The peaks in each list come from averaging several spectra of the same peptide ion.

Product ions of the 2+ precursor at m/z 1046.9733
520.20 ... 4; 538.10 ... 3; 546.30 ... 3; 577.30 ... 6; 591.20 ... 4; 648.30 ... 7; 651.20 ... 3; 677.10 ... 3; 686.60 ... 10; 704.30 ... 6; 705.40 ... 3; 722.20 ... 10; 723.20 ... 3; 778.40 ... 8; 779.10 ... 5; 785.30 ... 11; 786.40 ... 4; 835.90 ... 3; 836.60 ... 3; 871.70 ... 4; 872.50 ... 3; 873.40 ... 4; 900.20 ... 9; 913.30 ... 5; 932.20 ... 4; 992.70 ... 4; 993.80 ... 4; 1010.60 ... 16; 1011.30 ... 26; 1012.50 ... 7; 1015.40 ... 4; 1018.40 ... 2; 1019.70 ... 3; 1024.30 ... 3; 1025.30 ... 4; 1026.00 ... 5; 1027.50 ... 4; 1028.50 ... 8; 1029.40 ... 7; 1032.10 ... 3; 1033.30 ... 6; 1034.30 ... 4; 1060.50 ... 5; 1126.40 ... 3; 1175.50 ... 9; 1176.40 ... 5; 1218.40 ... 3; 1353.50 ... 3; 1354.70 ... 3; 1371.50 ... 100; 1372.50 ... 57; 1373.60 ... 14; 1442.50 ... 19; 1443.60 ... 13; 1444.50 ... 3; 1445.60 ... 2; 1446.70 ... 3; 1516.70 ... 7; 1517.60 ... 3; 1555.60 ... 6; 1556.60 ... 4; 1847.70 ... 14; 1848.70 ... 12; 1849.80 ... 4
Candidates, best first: {"MYGADLAPVDFQHASEDAR": "very strong, 99%"}
Formula: C90H133N25O31S; Calculated mass: 2091.9320 Da; Protein match: Leukocyte elastase inhibitor A (Serpinb1a, Q4G075); Location: 111-129; Species: Rattus norvegicus; Order not fixed by the main ion series: M1-A4, P8-V9, S15-D17, A18-R19
Fragment ions: b5-H2O at 520.20, b5 at 538.10, y5 at 577.30, y6 at 648.30, b6 at 651.20, y12²⁺ at 686.60, b7-H2O at 704.30, b7-H2O M+1 at 705.40, b7 at 722.20, b7 M+1 at 723.20, y14²⁺ at 778.40, y7 at 785.30, y7 M+1 at 786.40, y15²⁺ at 835.90, b9-H2O or y17²⁺ at 900.20, y8 at 913.30, b10-H2O at 1015.40, b10 at 1033.30, b10 M+1 at 1034.30, y9 at 1060.50, y10 at 1175.50, y10 M+1 at 1176.40, y12-H2O at 1353.50, y12 at 1371.50, y12 M+1 at 1372.50, y13 at 1442.50, y13 M+1 at 1443.60, b14 at 1516.70, b14 M+1 at 1517.60, y14 at 1555.60, y14 M+1 at 1556.60, b17 at 1847.70, b17 M+1 at 1848.70

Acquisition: Taxonomy: Rattus norvegicus. Fragmented using CID. Fragments were measured at unit resolution, so match them within 0.5 m/z.